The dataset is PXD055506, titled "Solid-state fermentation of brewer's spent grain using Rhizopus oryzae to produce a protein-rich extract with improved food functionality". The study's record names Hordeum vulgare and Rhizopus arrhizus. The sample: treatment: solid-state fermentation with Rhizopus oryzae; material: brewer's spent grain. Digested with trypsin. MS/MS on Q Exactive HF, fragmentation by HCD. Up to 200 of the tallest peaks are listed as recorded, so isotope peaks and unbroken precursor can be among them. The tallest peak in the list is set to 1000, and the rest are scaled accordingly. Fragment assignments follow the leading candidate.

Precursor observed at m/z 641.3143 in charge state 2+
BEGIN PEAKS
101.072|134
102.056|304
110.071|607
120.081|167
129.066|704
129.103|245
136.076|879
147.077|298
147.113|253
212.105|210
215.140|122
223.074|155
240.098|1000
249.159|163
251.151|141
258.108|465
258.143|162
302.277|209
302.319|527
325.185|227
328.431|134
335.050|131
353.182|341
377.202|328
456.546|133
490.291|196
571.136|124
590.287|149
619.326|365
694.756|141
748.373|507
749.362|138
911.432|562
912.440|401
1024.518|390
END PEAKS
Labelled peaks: 147.113 [y_1 +K] | 377.202 [y_3 +TE] | 490.291 [y_4 +L] | 619.326 [y_5 +E] | 748.373 [y_6 +E] | 911.432 [y_7 +Y] | 1024.518 [y_8 +L] | 258.108 [b_2 +EQ] | 129.103 [y_1-H2O] | 258.143 [y_2-H2O] | 240.098 [b_2-H2O] | 353.182 [b_3-H2O] | 102.056 [a_1] | 215.140 [internal LT] | 101.072 [imm. Q] | 136.076 [imm. Y] | 912.440 [y_7 13C]
Call: EQLYEELTEK
Match probability: 0.99
Alternatives: n/a
Mass error: +0.3 ppm
From protein: Tropomyosin (G6F51_000989, A0A9P7BWQ4)
Position in protein: 96-105
Taxon: Rhizopus oryzae